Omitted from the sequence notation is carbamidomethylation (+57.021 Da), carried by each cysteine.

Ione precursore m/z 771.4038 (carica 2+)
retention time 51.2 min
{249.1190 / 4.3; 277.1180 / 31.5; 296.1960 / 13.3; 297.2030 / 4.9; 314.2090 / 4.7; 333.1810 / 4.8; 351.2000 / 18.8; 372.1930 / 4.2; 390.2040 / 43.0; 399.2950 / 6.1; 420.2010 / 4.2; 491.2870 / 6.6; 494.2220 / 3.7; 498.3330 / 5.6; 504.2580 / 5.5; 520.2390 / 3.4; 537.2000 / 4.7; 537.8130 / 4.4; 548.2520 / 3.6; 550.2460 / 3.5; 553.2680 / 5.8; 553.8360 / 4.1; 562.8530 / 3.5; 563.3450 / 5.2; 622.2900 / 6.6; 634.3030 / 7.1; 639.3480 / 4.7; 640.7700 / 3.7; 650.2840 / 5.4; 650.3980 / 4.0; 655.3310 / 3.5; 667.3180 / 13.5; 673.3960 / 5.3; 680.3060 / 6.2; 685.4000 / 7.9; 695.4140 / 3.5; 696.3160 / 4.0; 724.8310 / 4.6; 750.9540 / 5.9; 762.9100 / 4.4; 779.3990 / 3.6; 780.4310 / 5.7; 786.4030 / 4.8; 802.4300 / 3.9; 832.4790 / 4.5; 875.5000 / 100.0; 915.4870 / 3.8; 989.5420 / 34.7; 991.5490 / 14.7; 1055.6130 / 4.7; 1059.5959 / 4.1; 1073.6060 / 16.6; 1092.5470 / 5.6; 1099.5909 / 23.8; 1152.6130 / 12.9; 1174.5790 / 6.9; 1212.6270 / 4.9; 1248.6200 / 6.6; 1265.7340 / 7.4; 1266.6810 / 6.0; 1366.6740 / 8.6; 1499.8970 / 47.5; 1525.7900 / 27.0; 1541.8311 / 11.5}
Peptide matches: {"FELYNPTNLVFGK": 0.99}
Mods: none | Cleavages seen: 7 of 12 | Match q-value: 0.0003 | Protein match: NADP-dependent alcohol dehydrogenase (SAMN05444388_10952, A0A1M5RZC6) | Residues: 4-16 | Organism: Flavobacterium johnsoniae | Termini: one end was not made by the enzyme | Residues whose order the peaks leave open: F1-E2, P6-N8, F11-K13
Matched peaks:
a2 249.1190
b2 277.1180
y3 351.2000
b3-H2O 372.1930
b3 390.2040
internal-ELYN 520.2390
b4 553.2680
y5 563.3450
b5-NH3 650.2840
b5 667.3180
y8 875.5000
y9 989.5420
b9 1092.5470
y10 1152.6130
b10-NH3 1174.5790

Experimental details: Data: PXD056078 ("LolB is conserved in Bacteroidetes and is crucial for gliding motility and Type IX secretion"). The material is from Flavobacterium johnsoniae. Protein digestion was performed with trypsin. Data acquired on timsTOF Pro.